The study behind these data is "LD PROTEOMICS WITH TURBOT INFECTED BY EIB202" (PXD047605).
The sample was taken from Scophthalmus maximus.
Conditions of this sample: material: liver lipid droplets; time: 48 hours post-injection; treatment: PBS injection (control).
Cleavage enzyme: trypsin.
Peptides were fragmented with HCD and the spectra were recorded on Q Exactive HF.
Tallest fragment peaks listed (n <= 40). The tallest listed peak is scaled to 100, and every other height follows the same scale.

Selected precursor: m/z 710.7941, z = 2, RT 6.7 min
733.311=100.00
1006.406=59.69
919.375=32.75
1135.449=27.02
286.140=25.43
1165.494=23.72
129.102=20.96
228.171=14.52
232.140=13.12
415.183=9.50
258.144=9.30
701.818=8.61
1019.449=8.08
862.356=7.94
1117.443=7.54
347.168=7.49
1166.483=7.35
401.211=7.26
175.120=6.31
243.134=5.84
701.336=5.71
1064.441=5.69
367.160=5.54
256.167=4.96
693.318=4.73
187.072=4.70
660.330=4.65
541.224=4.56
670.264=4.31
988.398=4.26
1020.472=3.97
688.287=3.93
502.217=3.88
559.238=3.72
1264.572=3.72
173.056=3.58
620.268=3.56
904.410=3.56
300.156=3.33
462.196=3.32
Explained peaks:
- 173.056: b2
- 175.120: y1
- 187.072: internal GE
- 232.140: y2
- 243.134: internal LE
- 258.144: a3
- 286.140: b3
- 300.156: internal GLE
- 347.168: y3
- 367.160: y7++
- 415.183: b4
- 462.196: y4
- 502.217: b5
- 541.224: b6-H2O
- 559.238: b6
- 620.268: y6
- 670.264: b7-H2O
- 688.287: b7
- 733.311: y7
- 862.356: y8
- 919.375: y9
- 988.398: y10-H2O
- 1006.406: y10
- 1117.443: y11-H2O
- 1135.449: y11
Plausible peptides:
1. DGLESGEP(+15.99)GTDDGR (prob. 0.90)
Chemical formula: C54H85N17O28; Mass error: -0.9 ppm; Intensity explained: 74%; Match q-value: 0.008; Precursor neutral mass: 1419.574 Da